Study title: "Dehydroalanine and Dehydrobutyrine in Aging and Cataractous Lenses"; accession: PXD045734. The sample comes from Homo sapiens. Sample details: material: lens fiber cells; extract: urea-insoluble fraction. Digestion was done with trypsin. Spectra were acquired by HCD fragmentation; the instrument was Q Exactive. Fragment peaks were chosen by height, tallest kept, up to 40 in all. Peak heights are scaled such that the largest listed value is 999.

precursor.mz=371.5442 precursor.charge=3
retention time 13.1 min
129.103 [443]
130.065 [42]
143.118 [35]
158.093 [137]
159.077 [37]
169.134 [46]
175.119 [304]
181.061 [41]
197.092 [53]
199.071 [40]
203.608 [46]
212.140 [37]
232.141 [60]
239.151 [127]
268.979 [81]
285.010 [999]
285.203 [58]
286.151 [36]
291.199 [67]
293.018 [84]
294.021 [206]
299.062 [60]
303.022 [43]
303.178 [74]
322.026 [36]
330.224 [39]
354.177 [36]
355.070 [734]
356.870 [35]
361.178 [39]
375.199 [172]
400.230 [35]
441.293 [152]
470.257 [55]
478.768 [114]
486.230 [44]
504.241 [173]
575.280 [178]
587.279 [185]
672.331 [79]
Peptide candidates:
  (cam)-VRKPAEAER | 55%
  VRK(cam)PAEAER | 25%
These differ only in where the modification sits.
Observed mass: 1111.611 Da
Ion assignments under the best match:
- y1, 175.119
- y3, 375.199
- y4, 504.241
- y5, 575.280
- y6, 672.331
- y8²⁺, 478.768
- b3, 441.293
- y1-NH3, 158.093
- y2-H2O, 286.151
- y4-H2O, 486.230
- y8-NH3²⁺, 470.257
- a1, 129.103
- a2, 285.203